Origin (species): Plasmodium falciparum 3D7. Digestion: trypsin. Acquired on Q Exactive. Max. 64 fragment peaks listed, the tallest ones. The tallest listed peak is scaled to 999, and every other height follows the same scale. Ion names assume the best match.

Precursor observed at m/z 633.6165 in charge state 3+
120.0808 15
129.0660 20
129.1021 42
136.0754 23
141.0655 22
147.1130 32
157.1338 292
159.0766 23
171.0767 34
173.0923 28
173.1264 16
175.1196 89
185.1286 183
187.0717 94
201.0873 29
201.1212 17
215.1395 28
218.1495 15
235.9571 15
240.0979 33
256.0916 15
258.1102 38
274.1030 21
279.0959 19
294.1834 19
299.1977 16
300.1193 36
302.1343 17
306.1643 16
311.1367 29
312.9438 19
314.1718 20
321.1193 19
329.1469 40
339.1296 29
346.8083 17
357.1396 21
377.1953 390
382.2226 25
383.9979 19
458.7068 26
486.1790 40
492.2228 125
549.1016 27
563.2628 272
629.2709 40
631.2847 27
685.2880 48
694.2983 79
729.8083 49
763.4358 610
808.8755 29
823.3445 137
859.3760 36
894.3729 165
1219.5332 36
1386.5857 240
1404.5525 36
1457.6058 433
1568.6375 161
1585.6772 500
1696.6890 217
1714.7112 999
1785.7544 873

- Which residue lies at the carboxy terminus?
  R = arginine.

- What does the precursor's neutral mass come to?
  1897.828 Da, obtained as 3 × (m/z − 1.00728).

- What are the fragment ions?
  m/z 175.1196: y1
m/z 306.1643: y2
m/z 377.1953: y3
m/z 492.2228: y4
m/z 563.2628: y5
m/z 694.2983: y6
m/z 823.3445: y7
m/z 629.2709: y10(2+)
m/z 1386.5857: y11
m/z 1457.6058: y12
m/z 1585.6772: y13
m/z 1714.7112: y14
m/z 1785.7544: y15
m/z 185.1286: b2
m/z 314.1718: b3
m/z 685.2880: y11-17(2+)
m/z 1568.6375: y13-17
m/z 1696.6890: y14-18
m/z 157.1338: a2
m/z 159.0766: int. AD-28
m/z 173.0923: int. AE-28
m/z 187.0717: int. AD
m/z 201.0873: int. AE
m/z 240.0979: int. EQ-18
m/z 258.1102: int. EQ
m/z 279.0959: int. YD
m/z 311.1367: int. AEQ-18
m/z 329.1469: int. AEQ
m/z 136.0754: imm. Y

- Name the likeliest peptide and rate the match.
  LAEQAERYDEMADAMR
Reliability: 99%
Not ruled out: none

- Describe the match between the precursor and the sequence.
  The expected m/z is 633.6172, making the error -1.1 ppm.

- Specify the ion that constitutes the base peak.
  The peak at m/z 1714.7112 comes from y14, that is, the last 14 residues (EQAERYDEMADAMR), charge 1+.

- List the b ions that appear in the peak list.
  b2 and b3.

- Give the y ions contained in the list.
  y1, y2, y3, y4, y5, y6, y7, y10, y11, y12, y13, y14 and y15.